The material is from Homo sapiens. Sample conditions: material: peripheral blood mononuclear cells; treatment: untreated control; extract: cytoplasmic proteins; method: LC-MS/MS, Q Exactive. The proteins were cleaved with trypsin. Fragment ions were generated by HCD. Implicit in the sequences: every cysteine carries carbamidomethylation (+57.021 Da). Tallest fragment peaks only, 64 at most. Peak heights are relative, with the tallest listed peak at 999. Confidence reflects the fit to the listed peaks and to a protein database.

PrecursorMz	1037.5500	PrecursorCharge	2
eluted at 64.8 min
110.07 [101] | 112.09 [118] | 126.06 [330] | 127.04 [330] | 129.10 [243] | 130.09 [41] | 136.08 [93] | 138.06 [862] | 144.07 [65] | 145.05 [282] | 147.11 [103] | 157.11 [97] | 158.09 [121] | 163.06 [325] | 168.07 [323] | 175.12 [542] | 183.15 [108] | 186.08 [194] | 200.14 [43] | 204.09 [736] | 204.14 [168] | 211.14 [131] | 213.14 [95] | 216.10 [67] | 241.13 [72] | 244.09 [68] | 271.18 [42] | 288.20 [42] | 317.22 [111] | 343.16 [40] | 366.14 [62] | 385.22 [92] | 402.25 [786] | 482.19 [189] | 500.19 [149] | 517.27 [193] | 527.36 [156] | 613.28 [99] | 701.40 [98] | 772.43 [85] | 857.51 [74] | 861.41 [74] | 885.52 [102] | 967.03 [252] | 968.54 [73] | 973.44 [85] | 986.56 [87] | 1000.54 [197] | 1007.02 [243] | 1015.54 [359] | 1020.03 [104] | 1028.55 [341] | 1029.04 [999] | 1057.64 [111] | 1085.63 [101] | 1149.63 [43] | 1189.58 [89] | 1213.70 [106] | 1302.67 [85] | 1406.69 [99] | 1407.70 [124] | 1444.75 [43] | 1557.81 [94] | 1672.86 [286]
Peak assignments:
y1	175.12
y2	288.20
y3	402.25
y4	517.27
y7	861.41
y10	1189.58
y11	1302.67
y13	1444.75
b7	701.40
b8	772.43
b9	885.52
b10	986.56
b11	1085.63
b12	1213.70
b15	1557.81
b16	1672.86
y1-H2O	157.11
y1-NH3	158.09
y2-NH3	271.18
y3-NH3	385.22
b2-NH3	241.13
b10-H2O	968.54
a11	1057.64
p-H2O 2+	1028.55
p-NH3 2+	1029.04
internal DNL	343.16
Imm-R-NH3	112.09
Peptide call: RTLTGTAALTVQSQEDNLR, 99%
Modified residues: none
Theoretical neutral mass: 2073.0814 Da
Precursor mass error: +1.9 ppm
Explained intensity: 41%
Bonds covered: 11 of 18
Neutral mass: 2073.085 Da
Order not fixed by the main ion series: R1-T6, S13-E15